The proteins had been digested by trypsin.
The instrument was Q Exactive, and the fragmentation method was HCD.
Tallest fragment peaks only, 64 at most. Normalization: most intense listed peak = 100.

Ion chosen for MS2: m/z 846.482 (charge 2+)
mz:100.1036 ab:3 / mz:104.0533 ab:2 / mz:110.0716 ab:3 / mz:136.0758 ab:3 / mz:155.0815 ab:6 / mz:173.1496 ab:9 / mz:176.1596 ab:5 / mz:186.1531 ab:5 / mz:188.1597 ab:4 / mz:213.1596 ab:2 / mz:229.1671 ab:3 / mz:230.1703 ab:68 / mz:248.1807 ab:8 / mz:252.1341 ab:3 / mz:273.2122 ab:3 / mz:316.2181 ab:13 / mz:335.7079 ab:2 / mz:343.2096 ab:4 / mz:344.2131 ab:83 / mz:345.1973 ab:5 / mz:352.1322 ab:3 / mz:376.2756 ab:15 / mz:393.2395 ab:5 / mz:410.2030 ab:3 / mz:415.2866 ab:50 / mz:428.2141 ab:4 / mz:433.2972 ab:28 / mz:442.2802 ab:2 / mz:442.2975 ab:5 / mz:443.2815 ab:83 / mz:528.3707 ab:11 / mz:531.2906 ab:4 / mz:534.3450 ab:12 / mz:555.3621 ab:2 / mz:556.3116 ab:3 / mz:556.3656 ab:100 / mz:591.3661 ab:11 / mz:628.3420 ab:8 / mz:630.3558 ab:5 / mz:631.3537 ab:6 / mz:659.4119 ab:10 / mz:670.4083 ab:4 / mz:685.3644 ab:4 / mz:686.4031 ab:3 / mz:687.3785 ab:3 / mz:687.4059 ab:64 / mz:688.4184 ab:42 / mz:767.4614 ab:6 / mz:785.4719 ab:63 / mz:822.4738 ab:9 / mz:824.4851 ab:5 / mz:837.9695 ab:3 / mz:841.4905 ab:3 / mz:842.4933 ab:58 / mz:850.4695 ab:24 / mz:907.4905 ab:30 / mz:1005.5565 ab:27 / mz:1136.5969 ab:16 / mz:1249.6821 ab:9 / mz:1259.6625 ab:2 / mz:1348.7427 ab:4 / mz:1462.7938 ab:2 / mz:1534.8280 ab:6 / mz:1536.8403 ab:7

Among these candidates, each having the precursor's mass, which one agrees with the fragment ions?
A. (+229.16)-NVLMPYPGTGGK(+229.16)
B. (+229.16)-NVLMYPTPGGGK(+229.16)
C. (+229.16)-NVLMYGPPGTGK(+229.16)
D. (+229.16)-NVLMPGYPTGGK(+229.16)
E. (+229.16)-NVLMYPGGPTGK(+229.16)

Candidate C, (+229.16)-NVLMYGPPGTGK(+229.16). For the b and y ions, the match counts are 12 for A, 13 for B, 19 for C, 14 for D and 15 for E.

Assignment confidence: firm, 99%
Peak annotations: imm(M) = 104.0533, imm(Y) = 136.0758, internal-GP = 155.0815, internal-VL = 213.1596, cleaved tag = 230.1703, internal-GPP = 252.1341, a1+ = 316.2181, b1+ = 344.2131, internal-MYG = 352.1322, y1+ = 376.2756, y6++ = 393.2395, internal-PPGTG = 410.2030, a2+ = 415.2866, y2+ = 433.2972, b2+ = 443.2815, a3+ = 528.3707, y3+ = 534.3450, b3+ = 556.3656, y4+ = 591.3661, a4+ = 659.4119, y5-H2O+ = 670.4083, b4+ = 687.4059, y5+ = 688.4184, y6-H2O+ = 767.4614, y6+ = 785.4719, a5+ = 822.4738, y7-H2O+ = 824.4851, precursor-NH3++ = 837.9695, y7+ = 842.4933, b5+ = 850.4695, b6+ = 907.4905, y8+ = 1005.5565, y9+ = 1136.5969, y10+ = 1249.6821, b10+ = 1259.6625, y11+ = 1348.7427